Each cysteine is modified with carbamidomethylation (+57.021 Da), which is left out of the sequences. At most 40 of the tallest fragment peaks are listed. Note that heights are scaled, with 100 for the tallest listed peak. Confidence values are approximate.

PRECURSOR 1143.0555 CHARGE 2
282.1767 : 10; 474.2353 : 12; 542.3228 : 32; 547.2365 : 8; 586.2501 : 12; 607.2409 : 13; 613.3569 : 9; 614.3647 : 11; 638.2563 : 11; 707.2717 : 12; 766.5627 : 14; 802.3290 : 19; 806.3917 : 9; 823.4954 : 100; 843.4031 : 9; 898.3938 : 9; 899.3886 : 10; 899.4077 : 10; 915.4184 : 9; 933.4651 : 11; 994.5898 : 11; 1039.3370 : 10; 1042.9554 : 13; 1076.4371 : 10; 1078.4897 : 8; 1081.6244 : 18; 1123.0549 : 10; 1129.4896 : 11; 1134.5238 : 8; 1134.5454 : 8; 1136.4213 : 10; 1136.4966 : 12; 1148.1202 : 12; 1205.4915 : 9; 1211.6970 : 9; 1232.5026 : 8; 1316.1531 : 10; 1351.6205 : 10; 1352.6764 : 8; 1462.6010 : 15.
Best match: FFQYDTLCESK[Carbamyl]PLAQGPLK
Reliability: 0.40
Peaks accounted for: PLA internal 282.18, y5 542.32, y6 613.36, b6 802.33, y8 823.50, b7-NH3 898.39, b7 915.42, y9 994.59, y10 1081.62, parent-NH3^2 1134.55, y12-H2O 1352.68, b11 1462.60

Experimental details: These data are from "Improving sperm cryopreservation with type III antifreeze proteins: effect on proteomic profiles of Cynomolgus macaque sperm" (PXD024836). Conditions of this sample: organism: Macaca fascicularis; material: sperm. Enzymatic digestion was performed using trypsin. Acquisition was done on timsTOF Pro.